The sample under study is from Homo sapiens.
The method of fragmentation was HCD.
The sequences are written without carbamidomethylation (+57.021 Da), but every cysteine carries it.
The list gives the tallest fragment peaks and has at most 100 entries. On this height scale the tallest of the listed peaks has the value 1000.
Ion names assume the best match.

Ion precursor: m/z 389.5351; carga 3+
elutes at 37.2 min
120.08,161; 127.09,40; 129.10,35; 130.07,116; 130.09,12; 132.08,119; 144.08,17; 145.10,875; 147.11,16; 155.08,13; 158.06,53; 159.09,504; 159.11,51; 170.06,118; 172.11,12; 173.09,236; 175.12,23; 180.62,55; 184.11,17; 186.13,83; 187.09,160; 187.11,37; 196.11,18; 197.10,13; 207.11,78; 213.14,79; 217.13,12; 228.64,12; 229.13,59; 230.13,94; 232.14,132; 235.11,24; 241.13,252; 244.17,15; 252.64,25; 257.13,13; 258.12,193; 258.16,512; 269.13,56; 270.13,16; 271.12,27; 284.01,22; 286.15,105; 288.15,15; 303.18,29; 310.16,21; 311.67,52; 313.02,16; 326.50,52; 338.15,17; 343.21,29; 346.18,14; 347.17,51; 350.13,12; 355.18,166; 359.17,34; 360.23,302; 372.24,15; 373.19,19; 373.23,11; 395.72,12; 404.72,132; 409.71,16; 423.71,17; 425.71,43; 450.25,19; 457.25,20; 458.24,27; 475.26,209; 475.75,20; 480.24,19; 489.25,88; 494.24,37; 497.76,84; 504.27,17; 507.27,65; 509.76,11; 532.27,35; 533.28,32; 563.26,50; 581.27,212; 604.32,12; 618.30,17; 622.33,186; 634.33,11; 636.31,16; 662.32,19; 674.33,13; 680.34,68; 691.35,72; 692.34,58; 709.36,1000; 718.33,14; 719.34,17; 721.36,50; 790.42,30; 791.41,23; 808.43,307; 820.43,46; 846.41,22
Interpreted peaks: {"147.11": "y1", "360.23": "y3", "180.62": "y3^2", "475.26": "y4", "622.33": "y5", "311.67": "y5^2", "709.36": "y6", "355.18": "y6^2", "808.43": "y7", "404.72": "y7^2", "497.76": "y8^2", "533.28": "y9^2", "173.09": "b2", "359.17": "b3", "458.24": "b4", "692.34": "b6", "129.10": "y1-H2O", "130.09": "y1-NH3", "343.21": "y3-NH3", "172.11": "y3-NH3^2", "457.25": "y4-H2O", "604.32": "y5-H2O", "691.35": "y6-H2O", "346.18": "y6-H2O^2", "790.42": "y7-H2O", "395.72": "y7-H2O^2", "489.25": "y8-NH3^2", "155.08": "b2-H2O", "674.33": "b6-H2O", "145.10": "a2", "159.11": "internal VS-CO", "187.11": "internal VS", "207.11": "internal SF-CO", "230.13": "internal AW-CO", "235.11": "internal SF", "258.12": "internal AW", "258.16": "internal WV-CO", "286.15": "internal WV", "350.13": "internal SFD", "373.19": "internal WVS", "120.08": "Imm-F", "159.09": "Imm-W"}
Best match: TAWVSFDGRK
Probability: 0.99
Formula: C53H79N15O15
Calculated monoisotopic mass: 1165.5880 Da
Matched intensity: 70%
Backbone bonds with an ion: 8 of 9
Residues the ladder does not order: G8-R9